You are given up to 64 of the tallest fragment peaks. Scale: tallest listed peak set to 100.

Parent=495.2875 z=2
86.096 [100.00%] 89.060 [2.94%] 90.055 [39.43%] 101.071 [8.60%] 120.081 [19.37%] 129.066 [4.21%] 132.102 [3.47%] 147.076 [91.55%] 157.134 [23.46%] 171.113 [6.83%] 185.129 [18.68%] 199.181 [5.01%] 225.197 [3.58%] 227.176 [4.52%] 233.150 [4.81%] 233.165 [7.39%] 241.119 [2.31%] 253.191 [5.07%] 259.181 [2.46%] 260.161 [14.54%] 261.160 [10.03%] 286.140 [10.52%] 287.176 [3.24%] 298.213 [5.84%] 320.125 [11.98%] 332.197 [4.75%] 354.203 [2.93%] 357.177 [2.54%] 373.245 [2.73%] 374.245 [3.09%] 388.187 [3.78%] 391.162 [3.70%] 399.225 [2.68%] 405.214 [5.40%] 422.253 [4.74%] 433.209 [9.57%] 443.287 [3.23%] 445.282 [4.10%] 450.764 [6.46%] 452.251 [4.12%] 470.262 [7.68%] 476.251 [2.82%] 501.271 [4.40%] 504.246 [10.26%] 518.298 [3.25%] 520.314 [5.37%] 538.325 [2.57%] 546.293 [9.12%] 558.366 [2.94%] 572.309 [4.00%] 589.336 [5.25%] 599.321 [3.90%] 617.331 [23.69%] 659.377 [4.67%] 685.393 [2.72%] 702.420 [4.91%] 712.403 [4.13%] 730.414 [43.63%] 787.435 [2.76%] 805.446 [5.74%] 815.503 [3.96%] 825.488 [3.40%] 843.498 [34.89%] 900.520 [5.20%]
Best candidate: ALIGDFLIGA (0.99)
Modified residues: none | Mass error: +1.1 ppm | Share of listed intensity explained: 82% | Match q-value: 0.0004 | Protein match: Gamma-tubulin complex component 2 (TUBGCP2, Q9BSJ2) | Residues: 186-195 | Organism: Homo sapiens | Neutral mass: 988.560 Da
Fragment matches:
86.10	immonium L/I
147.08	y2
730.41	b7
90.06	y1
843.50	b8
617.33	b6
157.13	a2
120.08	immonium F
185.13	b2
260.16	y3
320.13	GDF internal
286.14	IGD internal
261.16	FL internal
433.21	IGDF internal
470.26	b5
233.17	FL-CO internal
171.11	IG internal
298.21	b3
805.45	y8
520.31	y5
589.34	a6
900.52	b9
199.18	LI-CO internal
702.42	a7
227.18	LI internal
129.07	y2-H2O
712.40	b7-H2O
452.25	b5-H2O
815.50	a8
599.32	b6-H2O
825.49	b8-H2O
374.25	FLI internal
787.44	y8-H2O
373.25	y4
399.23	LIGD internal

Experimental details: In terms of species, the sample is from Homo sapiens. The sample: run type: fraction series; strain: SK-N-MC expressing HLA-A*02:01; material: cells; health: Ewing sarcoma; treatment: interferon gamma; dose: 100 IU/mL; time: 24 h; extract: HLA class I peptides (bb7.2 immunoprecipitation); fraction: 1. Proteolytic digestion was not part of the sample preparation. Instrument: Orbitrap Fusion, HCD.